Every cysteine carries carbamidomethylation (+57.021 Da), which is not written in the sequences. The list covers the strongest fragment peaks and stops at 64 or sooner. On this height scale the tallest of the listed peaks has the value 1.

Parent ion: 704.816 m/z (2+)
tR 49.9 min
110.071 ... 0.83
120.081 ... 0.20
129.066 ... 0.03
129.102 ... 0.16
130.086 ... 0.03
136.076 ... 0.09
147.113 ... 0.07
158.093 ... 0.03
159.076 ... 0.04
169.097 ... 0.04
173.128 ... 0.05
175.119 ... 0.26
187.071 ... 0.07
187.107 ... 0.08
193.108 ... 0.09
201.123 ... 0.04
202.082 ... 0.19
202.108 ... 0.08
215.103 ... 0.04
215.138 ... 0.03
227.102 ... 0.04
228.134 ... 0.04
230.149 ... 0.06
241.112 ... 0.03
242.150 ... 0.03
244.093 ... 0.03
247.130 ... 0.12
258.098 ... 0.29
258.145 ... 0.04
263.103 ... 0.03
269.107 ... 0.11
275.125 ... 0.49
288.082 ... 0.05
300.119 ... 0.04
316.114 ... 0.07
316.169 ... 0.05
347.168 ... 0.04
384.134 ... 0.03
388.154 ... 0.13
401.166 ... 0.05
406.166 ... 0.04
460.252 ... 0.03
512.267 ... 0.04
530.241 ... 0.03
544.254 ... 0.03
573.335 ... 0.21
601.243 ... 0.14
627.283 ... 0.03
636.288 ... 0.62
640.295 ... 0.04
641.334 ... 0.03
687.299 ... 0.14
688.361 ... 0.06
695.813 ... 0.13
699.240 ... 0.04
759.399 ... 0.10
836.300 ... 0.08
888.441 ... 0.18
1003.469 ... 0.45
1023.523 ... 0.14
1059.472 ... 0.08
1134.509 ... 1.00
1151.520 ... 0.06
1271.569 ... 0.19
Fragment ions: 175.119 y1 +R; 347.168 y3 +GD; 460.252 y4 +L; 573.335 y5 +I; 688.361 y6 +D; 759.399 y7 +A; 888.441 y8 +E; 1003.469 y9 +D; 1134.509 y10 +M; 1271.569 y11 +H; 636.288 y11²⁺; 275.125 b2 +HH; 406.166 b3 +M; 836.300 b7; 158.093 y1-NH3; 627.283 y11-H2O²⁺; 388.154 b3-H2O; 247.130 a2; 695.813 p-H2O²⁺; 159.076 int(AD-CO); 187.071 int(AD); 241.112 int(HM-CO); 269.107 int(HM); 316.114 int(DEA); 384.134 int(HMD); 110.071 immonium H
Assignment: HHMDEADILGDR 80% or HHMDEADLLGDR 20%
Leucine and isoleucine cannot be told apart here.

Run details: The sample under study is from Bos taurus. Rod outer segments in LiP buffer, calmodulin titration, 5 min proteinase K or water, boiled, deoxycholate, TCEP/iodoacetamide, trypsin/Lys-C, C18 cleanup; Easy-nLC 1200 C18 120 min gradient, Orbitrap Exploris 480, 41-window DIA; pooled DDA for library. Experimental condition: material: rod outer segment membranes. The peptides come from proteins digested with trypsin. Precursors were fragmented using HCD; instrument: Orbitrap Exploris 480.